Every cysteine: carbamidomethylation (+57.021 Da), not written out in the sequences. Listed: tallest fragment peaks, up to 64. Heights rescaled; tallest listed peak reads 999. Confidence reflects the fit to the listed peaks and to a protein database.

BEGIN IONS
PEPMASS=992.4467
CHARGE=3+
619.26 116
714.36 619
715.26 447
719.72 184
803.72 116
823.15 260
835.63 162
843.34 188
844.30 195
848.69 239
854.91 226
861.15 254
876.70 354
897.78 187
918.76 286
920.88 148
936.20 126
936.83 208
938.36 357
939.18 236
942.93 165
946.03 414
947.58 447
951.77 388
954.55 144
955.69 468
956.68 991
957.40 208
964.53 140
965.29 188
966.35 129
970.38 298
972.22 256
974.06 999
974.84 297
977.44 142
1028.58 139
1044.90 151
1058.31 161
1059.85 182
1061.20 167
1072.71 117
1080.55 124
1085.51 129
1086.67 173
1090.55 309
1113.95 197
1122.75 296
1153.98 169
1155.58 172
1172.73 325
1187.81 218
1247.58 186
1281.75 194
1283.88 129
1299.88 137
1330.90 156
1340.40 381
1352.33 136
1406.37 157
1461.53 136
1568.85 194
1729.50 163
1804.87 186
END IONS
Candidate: QASENALM[+15.9949]TQDQQNDISGGEQPGGEVQK - 90%
Modifications: oxidation on M8 | Chemical formula: C118H191N37O51S | Bond coverage: 5 of 27 | Source protein: Uncharacterized protein (KP509_34G055000, A0A8T2QK62) | Position in protein: 5507-5534 | Protein's organism: Ceratopteris richardii | Observed mass: 2974.318 Da
Ions assigned:
y7+ or b7+ 714.36
b8-H2O+ 843.34
b17++ 946.03
y10+ 1028.58
y11+ 1085.51
b10+ 1090.55
y21-H2O++ or b21-H2O++ 1122.75
y12-NH3+ 1155.58
y12+ 1172.73
b27-H2O++ 1406.37
b13+ 1461.53

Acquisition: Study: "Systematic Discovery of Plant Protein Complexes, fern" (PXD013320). The origin of the sample is Ceratopteris richardii. Conditions of this sample: run type: fraction series; material: frond extract; extract: native extract, size exclusion chromatography. The digest was prepared with trypsin. The mass spectrometer used for acquisition was Orbitrap Fusion. Expect fragment mass errors of up to 0.5 m/z.